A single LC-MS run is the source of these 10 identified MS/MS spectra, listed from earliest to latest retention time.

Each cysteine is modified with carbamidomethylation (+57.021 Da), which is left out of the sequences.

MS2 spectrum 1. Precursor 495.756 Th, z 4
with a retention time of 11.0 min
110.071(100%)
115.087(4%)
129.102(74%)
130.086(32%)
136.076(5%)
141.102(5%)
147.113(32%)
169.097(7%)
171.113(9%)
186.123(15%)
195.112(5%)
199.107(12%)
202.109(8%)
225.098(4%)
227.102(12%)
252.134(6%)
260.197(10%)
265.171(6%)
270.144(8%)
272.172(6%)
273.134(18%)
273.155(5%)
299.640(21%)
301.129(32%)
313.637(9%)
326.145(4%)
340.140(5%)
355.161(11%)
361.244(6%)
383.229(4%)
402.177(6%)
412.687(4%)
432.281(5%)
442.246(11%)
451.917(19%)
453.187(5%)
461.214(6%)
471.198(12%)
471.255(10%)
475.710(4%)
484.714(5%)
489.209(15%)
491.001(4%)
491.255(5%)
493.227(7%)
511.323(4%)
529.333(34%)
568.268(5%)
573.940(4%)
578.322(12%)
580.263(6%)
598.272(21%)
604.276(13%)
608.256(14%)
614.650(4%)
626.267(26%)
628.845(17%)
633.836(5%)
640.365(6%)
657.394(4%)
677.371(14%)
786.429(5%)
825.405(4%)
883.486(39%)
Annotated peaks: imm. H at 110.071, y1-18 at 129.102, y1-17 at 130.086, imm. Y at 136.076, internal PA-28 at 141.102, y1 at 147.113, internal PA at 169.097, internal PT-28 at 171.113, internal GK at 186.123, internal PT at 199.107, internal SH at 225.098, internal PE at 227.102, internal PAT-18 at 252.134, y2 at 260.197, y5^2 at 265.171, internal PAT at 270.144, a2 at 273.134, internal SGK at 273.155, b2 at 301.129, b5^2 at 313.637, internal TSH at 326.145, internal PEQ at 355.161, y3 at 361.244, internal PATL at 383.229, b3 at 402.177, b7^2 at 412.687, y4 at 432.281, y8^2 at 442.246, y13^3 at 451.917, a4 at 461.214, b4-18 at 471.198, internal PTSGK at 471.255, b9-18^2 at 475.710, b9^2 at 484.714, b4 at 489.209, p-18^4 at 491.001, p-18^4 iso1 at 491.255, y5-18 at 511.323, y5 at 529.333, b16^3 at 573.940, y11^2 at 578.322, a5 at 598.272, b5-18 at 608.256, y17^3 at 614.650, b5 at 626.267, y12^2 at 628.845, y6-17 at 640.365, y6 at 657.394, y13^2 at 677.371, y7 at 786.429, y8 at 883.486
Match: HYTSHPTSGKPEQPATLK isolated at M+1 [very strong, 99%]
Mods: none

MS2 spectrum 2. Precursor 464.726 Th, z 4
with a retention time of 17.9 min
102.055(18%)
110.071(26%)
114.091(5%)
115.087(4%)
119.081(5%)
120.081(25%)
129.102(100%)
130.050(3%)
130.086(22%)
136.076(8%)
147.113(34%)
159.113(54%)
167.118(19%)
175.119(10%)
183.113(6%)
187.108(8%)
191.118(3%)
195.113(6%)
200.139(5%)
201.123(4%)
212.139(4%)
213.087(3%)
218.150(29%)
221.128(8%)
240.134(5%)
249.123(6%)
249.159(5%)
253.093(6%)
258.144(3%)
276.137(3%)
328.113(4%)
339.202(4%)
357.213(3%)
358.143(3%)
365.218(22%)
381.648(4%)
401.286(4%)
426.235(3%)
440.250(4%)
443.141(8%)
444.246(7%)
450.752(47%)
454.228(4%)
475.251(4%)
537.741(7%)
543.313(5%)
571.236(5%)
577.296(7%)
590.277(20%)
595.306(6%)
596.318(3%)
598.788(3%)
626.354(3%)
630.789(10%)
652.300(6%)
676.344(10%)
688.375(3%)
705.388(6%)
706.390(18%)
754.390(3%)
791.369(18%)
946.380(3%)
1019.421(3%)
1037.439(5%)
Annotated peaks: imm. E at 102.055, imm. F at 120.081, y1-18 at 129.102, y1-17 at 130.086, y1 at 147.113, a2 at 159.113, y3^2 at 183.113, b2 at 187.108, y2-18 at 200.139, y2-17 at 201.123, y2 at 218.150, internal PDD at 328.113, internal VKE-18 at 339.202, internal VKE at 357.213, y3 at 365.218, b4-18 at 426.235, internal PDDD at 443.141, b4 at 444.246, b5 at 543.313, y5-18 at 577.296, y5 at 595.306, b6-64 at 626.354, b11^2 at 630.789, y9 at 1037.439
Match: SVKEVM(+15.99)KPDDDETFAK isolated at M+1 [very strong, 99%]
Mods: oxidation on M6

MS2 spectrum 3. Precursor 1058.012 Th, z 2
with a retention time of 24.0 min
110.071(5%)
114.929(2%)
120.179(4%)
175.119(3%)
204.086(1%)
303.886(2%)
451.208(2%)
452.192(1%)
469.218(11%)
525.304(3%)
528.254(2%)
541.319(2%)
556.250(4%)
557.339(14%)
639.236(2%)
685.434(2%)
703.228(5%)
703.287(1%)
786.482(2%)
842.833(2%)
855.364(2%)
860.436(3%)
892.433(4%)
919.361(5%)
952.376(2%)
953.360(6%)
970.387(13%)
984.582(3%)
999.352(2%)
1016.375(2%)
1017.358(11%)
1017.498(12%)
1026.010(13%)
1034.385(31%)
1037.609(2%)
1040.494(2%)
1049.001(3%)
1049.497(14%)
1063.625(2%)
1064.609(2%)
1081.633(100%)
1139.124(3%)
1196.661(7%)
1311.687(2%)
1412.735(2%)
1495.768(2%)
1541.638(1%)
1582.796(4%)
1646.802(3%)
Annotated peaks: imm. H at 110.071, y1 at 175.119, b3-18 at 451.208, b3 at 469.218, internal PPTTK at 525.304, a4 at 528.254, y10^2 at 541.319, b4 at 556.250, y5 at 557.339, y6 at 685.434, b5 at 703.287, y7 at 786.482, b7-64 at 855.364, y16-64^2 at 860.436, y16^2 at 892.433, b7 at 919.361, b8-64 at 970.387, y9 at 984.582, b8-18 at 1016.375, p-64^2 at 1026.010, b8 at 1034.385, p-18^2 at 1049.001, p-17^2 at 1049.497, y10-18 at 1063.625, y10-17 at 1064.609, y10 at 1081.633, y11 at 1196.661, y12 at 1311.687, y13 at 1412.735, y14-64 at 1495.768, y15-64 at 1582.796, y15 at 1646.802
Match: W(+31.99)LHSM(+15.99)TDDPPTTKPLTAR [strong, 90%]
Mods: dioxidation on W1 and oxidation on M5

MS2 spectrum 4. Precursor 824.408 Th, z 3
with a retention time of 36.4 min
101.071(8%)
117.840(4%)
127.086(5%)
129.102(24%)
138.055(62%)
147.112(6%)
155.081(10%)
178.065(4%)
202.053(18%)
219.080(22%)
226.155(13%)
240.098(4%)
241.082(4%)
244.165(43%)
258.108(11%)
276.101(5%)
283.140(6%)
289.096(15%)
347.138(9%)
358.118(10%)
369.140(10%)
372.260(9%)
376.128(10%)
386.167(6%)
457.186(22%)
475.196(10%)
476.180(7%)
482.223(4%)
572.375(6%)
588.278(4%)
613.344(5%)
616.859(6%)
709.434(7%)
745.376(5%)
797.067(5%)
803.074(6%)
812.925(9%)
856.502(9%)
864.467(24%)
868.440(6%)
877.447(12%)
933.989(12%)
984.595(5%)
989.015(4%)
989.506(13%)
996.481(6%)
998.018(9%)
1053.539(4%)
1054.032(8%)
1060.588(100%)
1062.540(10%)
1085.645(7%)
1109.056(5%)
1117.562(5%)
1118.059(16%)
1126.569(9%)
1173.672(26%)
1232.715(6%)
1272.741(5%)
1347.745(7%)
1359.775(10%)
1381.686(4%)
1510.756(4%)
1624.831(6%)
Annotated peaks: imm. Q at 101.071, y1-18 at 129.102, y1 at 147.112, b2-64 at 155.081, b2 at 219.080, y2-18 at 226.155, y2 at 244.165, b3-64 at 283.140, b3 at 347.138, y3 at 372.260, internal QEQ at 386.167, b4 at 476.180, y5 at 572.375, y10^2 at 616.859, y6 at 709.434, y13^2 at 812.925, y7 at 856.502, y14-18^2 at 868.440, y14^2 at 877.447, y15^2 at 933.989, y8 at 984.595, y16-18^2 at 989.015, y16-17^2 at 989.506, y16^2 at 998.018, y17-18^2 at 1053.539, y17-17^2 at 1054.032, y17^2 at 1062.540, y9 at 1085.645, y18-18^2 at 1117.562, y18-17^2 at 1118.059, y18^2 at 1126.569, y10 at 1232.715, y11 at 1347.745, y13 at 1624.831
Match: AM(+15.99)QEQLENYDFTKFHSLKPK isolated at M+1 [very strong, 99%]
Mods: oxidation on M2

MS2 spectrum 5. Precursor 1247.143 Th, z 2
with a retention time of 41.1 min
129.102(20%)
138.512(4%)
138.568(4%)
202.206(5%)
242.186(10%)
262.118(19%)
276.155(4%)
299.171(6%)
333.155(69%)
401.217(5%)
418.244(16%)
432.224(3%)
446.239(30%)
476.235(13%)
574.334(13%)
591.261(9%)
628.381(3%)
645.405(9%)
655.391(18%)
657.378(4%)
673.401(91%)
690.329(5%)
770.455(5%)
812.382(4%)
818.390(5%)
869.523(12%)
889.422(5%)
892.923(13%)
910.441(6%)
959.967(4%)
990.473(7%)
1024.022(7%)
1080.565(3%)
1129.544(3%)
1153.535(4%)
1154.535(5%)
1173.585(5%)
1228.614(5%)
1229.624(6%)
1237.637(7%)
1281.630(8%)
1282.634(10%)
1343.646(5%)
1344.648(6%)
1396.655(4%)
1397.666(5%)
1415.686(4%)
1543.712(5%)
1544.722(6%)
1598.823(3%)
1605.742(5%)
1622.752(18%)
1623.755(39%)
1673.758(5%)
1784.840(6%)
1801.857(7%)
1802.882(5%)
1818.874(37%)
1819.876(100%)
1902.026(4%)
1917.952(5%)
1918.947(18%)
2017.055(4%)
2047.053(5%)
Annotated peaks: y1-18 at 129.102, internal LK at 242.186, b2 at 262.118, y2 at 276.155, internal NAL at 299.171, b3 at 333.155, a4 at 418.244, b4 at 446.239, y4 at 476.235, b5 at 574.334, y5 at 591.261, a6 at 645.405, b6-18 at 655.391, b6 at 673.401, y6 at 690.329, b7 at 770.455, y7 at 818.390, b8 at 869.523, y8 at 889.422, y9 at 990.473, y10 at 1153.535, y10 iso1 at 1154.535, y11 at 1281.630, y11 iso1 at 1282.634, y12 at 1396.655, y12 iso1 at 1397.666, y14 at 1622.752, y14 iso1 at 1623.755, y16-17 at 1801.857, y16 at 1818.874, y16 iso1 at 1819.876, y17 at 1917.952, y17 iso1 at 1918.947
Match: FNALKVPVPEDKYTAQVDAEEK isolated at M+2 [very strong, 99%]
Mods: none

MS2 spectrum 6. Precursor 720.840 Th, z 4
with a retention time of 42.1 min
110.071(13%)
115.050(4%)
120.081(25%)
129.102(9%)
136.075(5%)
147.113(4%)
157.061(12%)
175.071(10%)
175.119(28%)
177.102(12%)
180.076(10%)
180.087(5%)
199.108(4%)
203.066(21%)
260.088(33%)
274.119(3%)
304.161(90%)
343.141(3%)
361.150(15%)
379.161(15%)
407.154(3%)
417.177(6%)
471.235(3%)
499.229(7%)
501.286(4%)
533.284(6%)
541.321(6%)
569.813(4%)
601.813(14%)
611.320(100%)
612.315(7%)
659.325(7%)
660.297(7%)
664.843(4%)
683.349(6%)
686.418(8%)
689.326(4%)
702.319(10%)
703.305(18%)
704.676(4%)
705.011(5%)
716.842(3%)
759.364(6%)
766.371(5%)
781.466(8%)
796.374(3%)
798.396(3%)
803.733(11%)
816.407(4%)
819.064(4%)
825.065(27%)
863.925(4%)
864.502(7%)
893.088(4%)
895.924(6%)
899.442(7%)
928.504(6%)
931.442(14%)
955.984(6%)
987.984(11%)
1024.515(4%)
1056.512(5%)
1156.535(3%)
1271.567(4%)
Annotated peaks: imm. H at 110.071, imm. F at 120.081, imm. Y at 136.075, a2 at 175.071, y1 at 175.119, b2 at 203.066, b3 at 260.088, a4 at 379.161, b4 at 407.154, internal DGFP at 417.177, internal PTYH at 499.229, y9-64^2 at 501.286, y9^2 at 533.284, y10-64^2 at 569.813, y10^2 at 601.813, internal PTYHL at 612.315, y11^2 at 659.325, internal PTYHLA at 683.349, y18^3 at 704.676, y18^3 iso1 at 705.011, y12^2 at 716.842, y13^2 at 766.371, y7 at 781.466, y21^3 at 825.065, y15-64^2 at 863.925, y8-64 at 864.502, y23^3 at 893.088, y15^2 at 895.924, y16-64^2 at 899.442, y8 at 928.504, y16^2 at 931.442, y17-64^2 at 955.984, y17^2 at 987.984, y18-64^2 at 1024.515, y18^2 at 1056.512
Match: SDGFPTYHLACVVDDHHM(+15.99)GISHVLR isolated at M+1 [very strong, 99%]
Mods: oxidation on M18

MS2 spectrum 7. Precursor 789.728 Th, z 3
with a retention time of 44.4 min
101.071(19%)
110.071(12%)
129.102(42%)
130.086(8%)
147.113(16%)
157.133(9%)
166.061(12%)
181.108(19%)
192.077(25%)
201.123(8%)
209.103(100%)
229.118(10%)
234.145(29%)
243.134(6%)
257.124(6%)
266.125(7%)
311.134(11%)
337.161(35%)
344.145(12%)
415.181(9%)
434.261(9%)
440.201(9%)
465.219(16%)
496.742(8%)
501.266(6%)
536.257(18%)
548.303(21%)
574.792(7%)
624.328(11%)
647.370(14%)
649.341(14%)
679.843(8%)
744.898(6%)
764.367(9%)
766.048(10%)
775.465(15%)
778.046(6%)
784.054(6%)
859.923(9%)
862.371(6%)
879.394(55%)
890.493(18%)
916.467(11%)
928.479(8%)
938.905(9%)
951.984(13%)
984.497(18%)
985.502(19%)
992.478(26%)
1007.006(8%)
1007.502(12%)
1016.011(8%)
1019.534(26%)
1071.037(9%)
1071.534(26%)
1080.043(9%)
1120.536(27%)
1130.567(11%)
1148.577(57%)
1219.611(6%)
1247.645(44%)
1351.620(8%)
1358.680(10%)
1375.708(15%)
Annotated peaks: imm. Q at 101.071, imm. H at 110.071, y1-18 at 129.102, y1-17 at 130.086, y1 at 147.113, a2 at 181.108, internal SL at 201.123, b2 at 209.103, internal LD at 229.118, y2 at 234.145, internal QQ at 257.124, internal HQ at 266.125, b3 at 337.161, internal LDD at 344.145, internal ALDD at 415.181, y4 at 434.261, b8^2 at 440.201, b4 at 465.219, b9^2 at 496.742, y9-18^2 at 501.266, b5 at 536.257, y5 at 548.303, y10^2 at 574.792, y11^2 at 624.328, y6 at 647.370, b6 at 649.341, y12-17^2 at 679.843, y13^2 at 744.898, b7 at 764.367, y20^3 at 766.048, y7 at 775.465, p-17^3 at 784.054, y15^2 at 859.923, b8-17 at 862.371, b8 at 879.394, y8 at 890.493, y16^2 at 916.467, y17^2 at 951.984, b9 at 992.478, y18-18^2 at 1007.006, y18-17^2 at 1007.502, y18^2 at 1016.011, y9 at 1019.534, y19-18^2 at 1071.037, y19-17^2 at 1071.534, y19^2 at 1080.043, b10 at 1120.536, y10-18 at 1130.567, y10 at 1148.577, b11 at 1219.611, y11 at 1247.645, y12-17 at 1358.680, y12 at 1375.708
Match: AHQQALDDLQVEEDKVNSLSK [very strong, 99%]
Mods: none

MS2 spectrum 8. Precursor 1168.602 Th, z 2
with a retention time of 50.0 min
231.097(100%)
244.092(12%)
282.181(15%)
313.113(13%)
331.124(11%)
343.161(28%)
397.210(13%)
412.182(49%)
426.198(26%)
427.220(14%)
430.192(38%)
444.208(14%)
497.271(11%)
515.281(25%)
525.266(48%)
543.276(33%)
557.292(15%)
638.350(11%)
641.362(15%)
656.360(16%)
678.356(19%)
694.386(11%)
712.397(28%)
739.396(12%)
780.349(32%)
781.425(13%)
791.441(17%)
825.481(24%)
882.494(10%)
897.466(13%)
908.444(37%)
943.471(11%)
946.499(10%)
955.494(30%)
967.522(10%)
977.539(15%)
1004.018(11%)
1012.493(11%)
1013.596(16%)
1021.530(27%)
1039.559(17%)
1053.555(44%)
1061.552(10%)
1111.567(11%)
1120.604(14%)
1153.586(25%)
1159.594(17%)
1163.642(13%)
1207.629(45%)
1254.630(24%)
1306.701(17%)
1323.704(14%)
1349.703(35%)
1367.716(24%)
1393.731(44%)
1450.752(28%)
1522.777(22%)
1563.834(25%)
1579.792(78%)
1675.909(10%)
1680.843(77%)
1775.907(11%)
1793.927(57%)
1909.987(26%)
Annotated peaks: y2 at 231.097, internal DQ at 244.092, internal DQS-18 at 313.113, internal DQS at 331.124, b3 at 343.161, b4-18 at 412.182, y4 at 427.220, b4 at 430.192, internal DQSI at 444.208, a5 at 515.281, b5-18 at 525.266, b5 at 543.276, b6-18 at 638.350, b6 at 656.360, b7-18 at 739.396, y7 at 780.349, y17^2 at 897.466, y8 at 908.444, b9 at 943.471, b18^2 at 955.494, b19^2 at 1004.018, b10-18 at 1012.493, y9 at 1021.530, b20^2 at 1053.555, y20^2 at 1061.552, b11-18 at 1111.567, y10 at 1120.604, p-18^2 at 1159.594, y11 at 1207.629, y12 at 1306.701, y13 at 1393.731, y14 at 1522.777, y15 at 1579.792, b16-18 at 1675.909, y16 at 1680.843, y17-18 at 1775.907, y17 at 1793.927, b18 at 1909.987
Match: VDQSILTGESVSVIKHTDPVPD [very strong, 99%]
Mods: none

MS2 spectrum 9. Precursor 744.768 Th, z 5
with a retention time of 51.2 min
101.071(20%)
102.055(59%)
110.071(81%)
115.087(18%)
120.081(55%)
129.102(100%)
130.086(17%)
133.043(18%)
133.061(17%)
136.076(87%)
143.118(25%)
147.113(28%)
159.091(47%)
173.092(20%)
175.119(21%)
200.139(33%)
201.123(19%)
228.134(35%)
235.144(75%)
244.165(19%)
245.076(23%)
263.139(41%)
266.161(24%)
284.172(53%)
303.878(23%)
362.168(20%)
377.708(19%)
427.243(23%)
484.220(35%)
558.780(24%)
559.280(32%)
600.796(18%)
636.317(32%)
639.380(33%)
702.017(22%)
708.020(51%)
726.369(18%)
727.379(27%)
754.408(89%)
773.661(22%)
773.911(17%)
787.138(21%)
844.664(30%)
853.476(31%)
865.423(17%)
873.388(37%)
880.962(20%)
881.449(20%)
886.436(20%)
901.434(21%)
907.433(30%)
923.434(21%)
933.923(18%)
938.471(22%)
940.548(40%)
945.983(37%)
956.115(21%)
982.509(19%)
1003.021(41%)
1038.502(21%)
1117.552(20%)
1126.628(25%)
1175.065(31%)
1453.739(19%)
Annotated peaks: imm. E at 102.055, imm. H at 110.071, y1-18 at 129.102, y1-17 at 130.086, imm. Y at 136.076, y1 at 147.113, internal TA at 173.092, internal LS at 201.123, a2 at 235.144, internal ED at 245.076, b2 at 263.139, y2-18 at 266.161, y2 at 284.172, y6^2 at 377.708, y7^2 at 427.243, b10^2 at 600.796, b11^2 at 636.317, y5 at 639.380, y20^3 at 726.369, y13^2 at 727.379, y6 at 754.408, y7 at 853.476, y16^2 at 880.962, y17^2 at 938.471, b27^3 at 956.115, y8 at 982.509, y21^2 at 1117.552, y22^2 at 1175.065, y13 at 1453.739
Match: VYEDETKVVHAVDGTAEN(+0.98)GIHPLSSSEVDELIHK isolated at M+1 [strong, 90%]
Mods: deamidation on N18

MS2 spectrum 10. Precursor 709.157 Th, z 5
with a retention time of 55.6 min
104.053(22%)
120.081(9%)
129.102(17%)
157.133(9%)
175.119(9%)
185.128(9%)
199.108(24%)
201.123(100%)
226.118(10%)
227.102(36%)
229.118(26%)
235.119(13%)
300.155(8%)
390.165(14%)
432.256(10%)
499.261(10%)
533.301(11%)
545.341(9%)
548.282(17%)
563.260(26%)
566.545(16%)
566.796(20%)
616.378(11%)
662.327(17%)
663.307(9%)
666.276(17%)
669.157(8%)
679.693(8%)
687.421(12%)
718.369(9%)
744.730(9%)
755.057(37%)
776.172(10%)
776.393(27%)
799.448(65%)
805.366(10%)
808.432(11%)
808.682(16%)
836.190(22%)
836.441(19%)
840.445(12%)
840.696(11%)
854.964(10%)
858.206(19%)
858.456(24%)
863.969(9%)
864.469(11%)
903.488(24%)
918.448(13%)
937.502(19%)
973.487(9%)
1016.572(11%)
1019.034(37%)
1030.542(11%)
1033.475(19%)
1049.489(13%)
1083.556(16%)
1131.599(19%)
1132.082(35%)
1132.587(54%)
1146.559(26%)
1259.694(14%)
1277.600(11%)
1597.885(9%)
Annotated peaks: imm. M at 104.053, imm. F at 120.081, internal IA-28 at 157.133, y1 at 175.119, internal IA at 185.128, internal EP-28 at 199.108, a2 at 201.123, internal PQ at 226.118, internal EP at 227.102, b2 at 229.118, internal PH at 235.119, b3 at 300.155, internal PEY at 390.165, y3 at 432.256, y14^3 at 533.301, y4 at 545.341, y5 at 616.378, b6 at 663.307, internal PEYFE at 666.276, y17^3 at 679.693, y6 at 687.421, internal PHIPCL at 718.369, y19^3 at 755.057, b7 at 776.393, y14^2 at 799.448, y15-18^2 at 854.964, y15^2 at 863.969, y15^2 iso1 at 864.469, y8 at 903.488, y16^2 at 937.502, y9 at 1016.572, y17^2 at 1019.034, b9 at 1033.475, y18^2 at 1083.556, y10 at 1131.599, y19^2 at 1132.082, y19^2 iso1 at 1132.587, b10 at 1146.559, y11 at 1259.694, b11 at 1277.600, y14 at 1597.885
Match: DIAEPHIPCLMPEYFEPQIKDISEAALKER isolated at M+2 [very strong, 99%]
Mods: only the fixed ones

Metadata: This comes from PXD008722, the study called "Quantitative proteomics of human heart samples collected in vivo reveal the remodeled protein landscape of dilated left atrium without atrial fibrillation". The sample was sourced from Homo sapiens. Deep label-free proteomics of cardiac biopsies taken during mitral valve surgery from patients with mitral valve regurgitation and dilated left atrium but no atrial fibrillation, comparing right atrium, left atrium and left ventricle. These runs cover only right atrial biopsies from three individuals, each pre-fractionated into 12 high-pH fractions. Recorded for this sample: material: right atrium biopsy; clinical group: mitral valve regurgitation; fraction: 2. Digestion was done with trypsin. Acquisition details: instrument Q Exactive, fragmentation HCD.